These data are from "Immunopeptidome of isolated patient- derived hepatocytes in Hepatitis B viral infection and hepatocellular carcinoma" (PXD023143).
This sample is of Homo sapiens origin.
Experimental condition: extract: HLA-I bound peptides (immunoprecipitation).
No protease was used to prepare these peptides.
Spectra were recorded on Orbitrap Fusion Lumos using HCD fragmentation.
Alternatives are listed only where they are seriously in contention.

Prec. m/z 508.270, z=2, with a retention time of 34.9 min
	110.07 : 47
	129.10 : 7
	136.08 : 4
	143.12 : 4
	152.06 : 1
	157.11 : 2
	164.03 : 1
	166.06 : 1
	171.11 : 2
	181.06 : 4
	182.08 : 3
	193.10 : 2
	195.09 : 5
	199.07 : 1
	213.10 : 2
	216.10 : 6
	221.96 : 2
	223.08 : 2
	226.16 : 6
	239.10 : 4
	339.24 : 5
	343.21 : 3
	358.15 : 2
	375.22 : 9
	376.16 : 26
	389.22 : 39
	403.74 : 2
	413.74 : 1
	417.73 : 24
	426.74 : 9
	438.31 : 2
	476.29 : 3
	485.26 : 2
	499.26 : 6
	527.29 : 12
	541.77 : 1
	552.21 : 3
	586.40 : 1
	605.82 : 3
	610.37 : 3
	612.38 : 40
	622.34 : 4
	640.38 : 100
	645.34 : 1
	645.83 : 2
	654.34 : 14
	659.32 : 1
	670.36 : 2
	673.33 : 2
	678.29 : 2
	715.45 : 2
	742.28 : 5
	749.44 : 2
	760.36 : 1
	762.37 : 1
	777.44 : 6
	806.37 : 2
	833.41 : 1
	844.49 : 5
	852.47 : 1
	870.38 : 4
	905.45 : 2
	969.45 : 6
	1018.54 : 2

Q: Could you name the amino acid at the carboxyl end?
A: Y, that is, tyrosine.

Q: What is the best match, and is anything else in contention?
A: RVSPSIHGY
Assignment confidence: confident, 99%

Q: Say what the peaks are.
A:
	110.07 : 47 immonium H
	129.10 : 7 ?
	136.08 : 4 immonium Y
	143.12 : 4 ?
	152.06 : 1 ?
	157.11 : 2 ?
	164.03 : 1 ?
	166.06 : 1 ?
	171.11 : 2 ?
	181.06 : 4 ?
	182.08 : 3 y1
	193.10 : 2 ?
	195.09 : 5 HG internal
	199.07 : 1 ?
	213.10 : 2 ?
	216.10 : 6 ?
	221.96 : 2 ?
	223.08 : 2 ?
	226.16 : 6 ?
	239.10 : 4 y2
	339.24 : 5 ?
	343.21 : 3 b3
	358.15 : 2 y3-H2O
	375.22 : 9 ?
	376.16 : 26 y3
	389.22 : 39 b7 2+
	403.74 : 2 ?
	413.74 : 1 ?
	417.73 : 24 b8 2+
	426.74 : 9 ?
	438.31 : 2 ?
	476.29 : 3 ?
	485.26 : 2 ?
	499.26 : 6 precursor-H2O 2+
	527.29 : 12 b5
	541.77 : 1 ?
	552.21 : 3 ?
	586.40 : 1 ?
	605.82 : 3 ?
	610.37 : 3 ?
	612.38 : 40 a6
	622.34 : 4 ?
	640.38 : 100 b6
	645.34 : 1 ?
	645.83 : 2 ?
	654.34 : 14 ?
	659.32 : 1 ?
	670.36 : 2 ?
	673.33 : 2 y6
	678.29 : 2 ?
	715.45 : 2 ?
	742.28 : 5 ?
	749.44 : 2 a7
	760.36 : 1 y7
	762.37 : 1 ?
	777.44 : 6 b7
	806.37 : 2 ?
	833.41 : 1 ?
	844.49 : 5 ?
	852.47 : 1 ?
	870.38 : 4 ?
	905.45 : 2 ?
	969.45 : 6 ?
	1018.54 : 2 ?